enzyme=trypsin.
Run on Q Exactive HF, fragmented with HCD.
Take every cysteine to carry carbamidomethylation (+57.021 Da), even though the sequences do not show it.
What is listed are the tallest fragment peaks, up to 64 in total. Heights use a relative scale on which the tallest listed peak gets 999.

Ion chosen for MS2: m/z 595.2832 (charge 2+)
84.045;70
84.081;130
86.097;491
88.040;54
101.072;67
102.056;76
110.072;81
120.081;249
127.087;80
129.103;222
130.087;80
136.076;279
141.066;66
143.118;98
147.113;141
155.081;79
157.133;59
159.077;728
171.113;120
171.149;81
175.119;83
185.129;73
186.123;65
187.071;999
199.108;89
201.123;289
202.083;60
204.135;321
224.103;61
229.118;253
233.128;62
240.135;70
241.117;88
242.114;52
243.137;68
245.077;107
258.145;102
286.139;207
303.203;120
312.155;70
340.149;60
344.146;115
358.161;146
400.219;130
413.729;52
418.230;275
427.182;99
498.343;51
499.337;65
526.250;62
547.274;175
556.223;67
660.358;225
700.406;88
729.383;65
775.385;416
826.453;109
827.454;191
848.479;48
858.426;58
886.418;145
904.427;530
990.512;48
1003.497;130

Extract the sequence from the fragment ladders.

Given a precursor m/z of 595.2832 and a charge of 2+, the neutral mass equals 1188.552 Da.

For the y series, read from the C-terminus and start from water plus a proton (19.018):
y1 147.113: +128.095 = K
y2 204.135: +57.022 = G
y3 303.203: +99.068 = V
y4 418.230: +115.027 = perhaps D
y5 547.274: +129.044 = E
y6 660.358: +113.084 = L/I
y7 775.385: +115.027 = D
y8 904.427: +129.042 = E
y9 1003.497: +99.070 = V
From the final y ion to the whole peptide (MH+): 186.06 = a gap (could be W, or A + D, or E + G, in either order)

b series, read from the N-terminus, beginning at a proton (1.007):
b? 187.071: +186.064 = a gap (could be W, or A + D, or E + G, in either order)
b? 286.139: +99.068 = V

These singly charged ions give only part of the sequence: [186.064]VEDLE[115.027]VGK. Any L could be I.

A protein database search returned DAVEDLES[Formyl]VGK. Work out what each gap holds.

DA accounts for the 186.064 gap (calc. 186.064).
S[Formyl] accounts for the 115.027 gap (calc. 115.027).
Its calculated mass is 1188.551 Da, and the precursor gives 1188.552.

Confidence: 0.90
Assignments: 147.11 = y(1), 204.14 = y(2), 303.20 = y(3), 418.23 = y(4), 547.27 = y(5), 660.36 = y(6), 775.39 = y(7), 904.43 = y(8), 1003.50 = y(9), 187.07 = b(2), 286.14 = b(3), 129.10 = y(1)-H2O, 130.09 = y(1)-NH3, 186.12 = y(2)-H2O, 400.22 = y(4)-H2O, 886.42 = y(8)-H2O, 88.04 = a(1), 159.08 = a(2), 258.15 = a(3), 143.12 = AV-CO internal, 171.11 = AV internal, 201.12 = VE-CO internal, 229.12 = VE internal, 243.14 = LE internal, 245.08 = ED internal, 340.15 = EDL-H2O internal, 344.15 = VED internal, 358.16 = EDL internal, 84.05 = imm(E-H2O), 84.08 = imm(K-NH3), 86.10 = imm(L/I), 102.06 = imm(E)